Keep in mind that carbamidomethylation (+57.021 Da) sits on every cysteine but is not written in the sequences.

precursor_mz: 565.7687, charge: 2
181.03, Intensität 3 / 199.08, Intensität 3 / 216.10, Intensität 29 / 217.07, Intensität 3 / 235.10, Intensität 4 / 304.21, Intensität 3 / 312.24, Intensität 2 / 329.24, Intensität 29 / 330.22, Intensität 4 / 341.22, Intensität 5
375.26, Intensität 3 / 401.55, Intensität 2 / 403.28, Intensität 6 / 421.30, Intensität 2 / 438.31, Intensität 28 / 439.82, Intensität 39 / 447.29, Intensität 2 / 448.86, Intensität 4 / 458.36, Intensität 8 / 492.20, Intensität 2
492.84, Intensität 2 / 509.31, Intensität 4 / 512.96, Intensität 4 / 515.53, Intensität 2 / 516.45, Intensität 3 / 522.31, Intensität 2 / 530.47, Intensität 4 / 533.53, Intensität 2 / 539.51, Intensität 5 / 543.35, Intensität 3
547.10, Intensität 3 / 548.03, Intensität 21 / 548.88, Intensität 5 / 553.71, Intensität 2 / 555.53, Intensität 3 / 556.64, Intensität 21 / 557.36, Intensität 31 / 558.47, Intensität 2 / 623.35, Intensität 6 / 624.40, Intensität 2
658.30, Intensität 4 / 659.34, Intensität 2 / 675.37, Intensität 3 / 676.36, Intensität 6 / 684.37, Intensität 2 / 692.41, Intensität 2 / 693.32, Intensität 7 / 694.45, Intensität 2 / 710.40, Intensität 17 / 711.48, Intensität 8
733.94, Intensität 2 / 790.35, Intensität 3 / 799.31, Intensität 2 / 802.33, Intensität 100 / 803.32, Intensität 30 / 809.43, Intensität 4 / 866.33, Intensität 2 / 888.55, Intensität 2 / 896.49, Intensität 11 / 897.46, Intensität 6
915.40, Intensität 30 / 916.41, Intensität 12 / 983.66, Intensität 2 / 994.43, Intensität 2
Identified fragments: y4+ (447.29), y7+ +PEE (802.33), y8+ +L (915.40), y8++ (458.36), y9++ +Q (522.31), b2+ +SQ (216.10), b3+ +L (329.24), b6+ +PEE (684.37), b7+ +D (799.31), b2-NH3+ (199.08), p-H2O++ (556.64), y7+ M+1 (803.32), y8+ M+1 (916.41)
Putative peptide: SQLPEEDANK
Estimated confidence: confident
Molecular formula: C46H75N13O20
Calculated mass: 1129.5251 Da
Precursor error: -2.0 ppm
Matched intensity: 48%
Residues the ladder does not order: P4-E6, A8-K10

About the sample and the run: Taxon: Magallana gigas. The sample: material: gill mitochondria; extract: phosphoprotein-enriched mitochondrial proteins. Cleavage enzyme: trypsin. Fragments were measured at unit resolution, so match them within 0.5 m/z.